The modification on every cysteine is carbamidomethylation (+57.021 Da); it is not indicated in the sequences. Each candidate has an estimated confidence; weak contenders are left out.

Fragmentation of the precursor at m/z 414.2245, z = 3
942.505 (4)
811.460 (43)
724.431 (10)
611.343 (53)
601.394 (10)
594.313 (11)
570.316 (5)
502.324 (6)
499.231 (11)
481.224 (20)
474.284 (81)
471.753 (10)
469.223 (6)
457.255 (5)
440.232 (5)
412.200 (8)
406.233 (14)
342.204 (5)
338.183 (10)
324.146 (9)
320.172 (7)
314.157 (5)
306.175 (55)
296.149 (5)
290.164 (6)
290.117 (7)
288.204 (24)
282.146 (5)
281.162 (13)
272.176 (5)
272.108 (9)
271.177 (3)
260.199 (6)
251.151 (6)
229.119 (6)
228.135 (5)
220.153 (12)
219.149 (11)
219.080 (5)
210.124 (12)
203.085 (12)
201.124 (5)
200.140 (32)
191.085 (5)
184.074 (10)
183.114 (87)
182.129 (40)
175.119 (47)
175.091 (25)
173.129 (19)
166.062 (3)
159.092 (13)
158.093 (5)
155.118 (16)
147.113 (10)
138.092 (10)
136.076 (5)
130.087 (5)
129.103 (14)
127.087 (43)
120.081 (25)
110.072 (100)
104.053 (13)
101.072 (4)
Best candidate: QVAMSLHWLR (almost certain, 99%)
Modifications: none | Theoretical neutral mass: 1239.6546 Da | Error: -2.4 ppm | Protein: Gamma-butyrobetaine dioxygenase (NCU12046, V5IKT0) | Protein's organism: Neurospora crassa | Measured neutral mass: 1239.652 Da | Order not shown by the fragments: Q1-V2
Annotation: 175.119 [y1] | 288.204 [y2] | 474.284 [y3] | 611.343 [y4] | 306.175 [y4^2+] | 724.431 [y5] | 811.460 [y6] | 406.233 [y6^2+] | 942.505 [y7] | 471.753 [y7^2+] | 228.135 [b2] | 158.093 [y1-NH3] | 457.255 [y3-NH3] | 594.313 [y4-NH3] | 210.124 [b2-H2O] | 281.162 [b3-H2O] | 282.146 [b3-NH3] | 412.200 [b4-H2O] | 499.231 [b5-H2O] | 101.072 [a1] | 200.140 [a2] | 271.177 [a3] | 173.129 [internal-SL-CO] | 175.091 [internal-AM-CO] | 183.114 [internal-SL-H2O] | 191.085 [internal-MS-CO] | 201.124 [internal-SL] | 203.085 [internal-AM] | 219.080 [internal-MS] | 251.151 [internal-LH] | 272.108 [internal-AMS-H2O] | 290.117 [internal-AMS] | 296.149 [internal-HW-CO] | 320.172 [internal-SLH-H2O] | 324.146 [internal-HW] | 338.183 [internal-SLH] | 469.223 [internal-MSLH] | 104.053 [Imm-M] | 110.072 [Imm-H] | 159.092 [Imm-W]

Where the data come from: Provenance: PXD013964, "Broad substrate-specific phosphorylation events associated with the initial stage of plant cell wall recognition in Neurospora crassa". Sample: Neurospora crassa. Sample conditions: strain: FGSC 2489; genotype: wild type; medium: Vogel's salts, pre-grown on 2% sucrose; treatment: D-xylose; dose: 2 mM; time: 2 minute. Digestion was done with trypsin. Tandem mass spectra were obtained on Q Exactive.